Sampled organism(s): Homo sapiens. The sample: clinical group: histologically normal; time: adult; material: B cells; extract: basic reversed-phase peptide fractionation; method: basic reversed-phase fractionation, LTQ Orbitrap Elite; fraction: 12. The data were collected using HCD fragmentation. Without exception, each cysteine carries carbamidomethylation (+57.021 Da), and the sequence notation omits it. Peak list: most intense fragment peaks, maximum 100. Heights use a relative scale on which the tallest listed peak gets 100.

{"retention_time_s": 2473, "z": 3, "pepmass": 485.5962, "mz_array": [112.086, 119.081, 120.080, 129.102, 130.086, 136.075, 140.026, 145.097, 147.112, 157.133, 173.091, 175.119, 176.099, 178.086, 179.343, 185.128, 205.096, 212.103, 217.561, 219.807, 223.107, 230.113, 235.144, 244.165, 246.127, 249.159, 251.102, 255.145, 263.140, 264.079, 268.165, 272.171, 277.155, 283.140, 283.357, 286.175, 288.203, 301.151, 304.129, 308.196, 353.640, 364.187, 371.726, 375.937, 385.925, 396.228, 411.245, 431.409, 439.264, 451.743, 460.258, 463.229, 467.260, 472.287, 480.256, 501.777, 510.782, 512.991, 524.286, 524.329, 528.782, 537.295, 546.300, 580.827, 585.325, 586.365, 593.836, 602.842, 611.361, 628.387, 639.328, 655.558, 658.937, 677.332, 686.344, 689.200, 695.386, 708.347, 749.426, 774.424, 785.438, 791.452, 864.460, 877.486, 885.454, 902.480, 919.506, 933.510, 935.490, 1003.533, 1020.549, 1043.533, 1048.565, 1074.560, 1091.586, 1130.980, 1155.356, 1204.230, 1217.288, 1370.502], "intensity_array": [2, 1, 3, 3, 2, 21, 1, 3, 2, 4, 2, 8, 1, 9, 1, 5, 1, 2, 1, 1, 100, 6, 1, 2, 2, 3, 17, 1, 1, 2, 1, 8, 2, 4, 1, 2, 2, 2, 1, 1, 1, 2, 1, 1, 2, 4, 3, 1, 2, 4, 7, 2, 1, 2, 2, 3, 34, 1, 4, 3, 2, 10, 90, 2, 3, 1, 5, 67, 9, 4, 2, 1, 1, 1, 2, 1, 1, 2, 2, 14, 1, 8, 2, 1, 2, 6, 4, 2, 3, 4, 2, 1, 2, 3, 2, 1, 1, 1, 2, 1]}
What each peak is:
y1 +R	175.119
y2 +P	272.171
y5 +SLR	628.387
y6 +Y	791.452
y6++	396.228
y7 +Q	919.506
y7++	460.258
y8 +T	1020.549
y8++	510.782
y9 +A	1091.586
y9++	546.300
y10++ +I	602.842
b2 +SY	251.102
b3 +I	364.187
y2-NH3	255.145
y3-NH3	411.245
y4-NH3	524.329
y5-NH3	611.361
y6-NH3	774.424
y7-NH3	902.480
y7-NH3++	451.743
y8-NH3	1003.533
y8-H2O++	501.777
y9-NH3	1074.560
y9-H2O++	537.295
y10-H2O++	593.836
a2	223.107
int(AT-CO)	145.097
int(IA-CO)	157.133
int(AT)	173.091
int(IA)	185.128
int(TQ-H2O)	212.103
int(TQ)	230.113
int(YI-CO)	249.159
int(IAT-H2O)	268.165
int(YI)	277.155
int(ATQ-H2O)	283.140
int(IAT)	286.175
int(ATQ)	301.151
Imm-R-NH3	112.086
Imm-Y	136.075
What it could be:
  SYIATQYSLRPR: firm
Modified residues: none | Molecular formula: C65H103N19O19 | Intensity explained: 83% | Observed mass: 1453.767 Da | Order not fixed by the main ion series: S1-Y2, S8-R10